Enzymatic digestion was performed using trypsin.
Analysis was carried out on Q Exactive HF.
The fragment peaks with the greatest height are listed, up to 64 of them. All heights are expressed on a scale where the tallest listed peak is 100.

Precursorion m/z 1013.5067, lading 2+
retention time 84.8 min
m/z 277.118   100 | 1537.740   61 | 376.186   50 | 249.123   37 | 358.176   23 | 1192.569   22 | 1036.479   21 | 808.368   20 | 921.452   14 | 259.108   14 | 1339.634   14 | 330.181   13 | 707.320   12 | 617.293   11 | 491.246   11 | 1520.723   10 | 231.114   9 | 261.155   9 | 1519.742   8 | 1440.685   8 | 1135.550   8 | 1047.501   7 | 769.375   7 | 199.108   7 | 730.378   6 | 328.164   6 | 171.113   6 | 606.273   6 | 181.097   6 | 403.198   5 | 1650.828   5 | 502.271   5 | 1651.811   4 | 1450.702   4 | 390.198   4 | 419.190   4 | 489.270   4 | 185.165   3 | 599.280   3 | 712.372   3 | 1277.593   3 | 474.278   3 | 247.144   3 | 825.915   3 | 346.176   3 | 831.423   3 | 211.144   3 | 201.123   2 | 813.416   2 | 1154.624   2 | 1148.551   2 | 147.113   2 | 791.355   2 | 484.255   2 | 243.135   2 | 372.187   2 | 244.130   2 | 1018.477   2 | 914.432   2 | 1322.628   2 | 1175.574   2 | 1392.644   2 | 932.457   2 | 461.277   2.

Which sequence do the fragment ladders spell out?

At charge 2+, a precursor m/z of 1013.5067 gives a neutral mass of 2024.999 Da.

y series, read from the C-terminus, beginning at water plus a proton (19.018):
y1 147.113: +128.095 = K
y2 261.155: +114.042 = N
y3 390.198: +129.043 = E
y4 491.246: +101.048 = T
y5 606.273: +115.027 = D
y6 707.320: +101.047 = T
y7 808.368: +101.048 = T
y8 921.452: +113.084 = L/I
y9 1036.479: +115.027 = D
y10 1135.550: +99.071 = V
y11 1192.569: +57.019 = G
y12 1339.634: +147.065 = F
y13 1440.685: +101.051 = T
y14 1537.740: +97.055 = P
y15 1650.828: +113.088 = L/I
From the final y ion to the whole peptide (MH+): 375.18 = a gap that this step does not resolve

b ions, from the N-terminus, starting at a proton (1.007):
b2 277.118: +276.111 = tentatively E + F, order unknown
b3 376.186: +99.068 = V
b4 489.270: +113.084 = L/I

These steps get as far as [276.111]VLPTFGVDLTTDTENK, leaving the gaps open. Leu and Ile weigh the same, so both are written L.

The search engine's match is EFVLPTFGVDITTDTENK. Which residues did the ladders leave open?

276.111: EF, 276.111 by calculation
The peptide's calculated mass is 2024.994 Da.

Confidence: 99%
What each peak is: y1+ = 147.113; y2+ = 261.155; y3+ = 390.198; y4+ = 491.246; y5+ = 606.273; y6+ = 707.320; y7+ = 808.368; y8+ = 921.452; y9+ = 1036.479; y10+ = 1135.550; y11+ = 1192.569; y12+ = 1339.634; y13+ = 1440.685; y14+ = 1537.740; y14++ = 769.375; y15+ = 1650.828; y15++ = 825.915; b2+ = 277.118; b3+ = 376.186; b4+ = 489.270; y2-NH3+ = 244.130; y3-H2O+ = 372.187; y9-H2O+ = 1018.477; y14-NH3+ = 1520.723; b2-H2O+ = 259.108; b3-H2O+ = 358.176; a2+ = 249.123; a4+ = 461.277; int(PT-CO) = 171.113; int(PT-H2O) = 181.097; int(PT) = 199.108; int(LP) = 211.144; int(FV) = 247.144; int(PTF-H2O) = 328.164; int(PTF) = 346.176; int(PTFG) = 403.198; int(FGVD) = 419.190; int(PTFGVD) = 617.293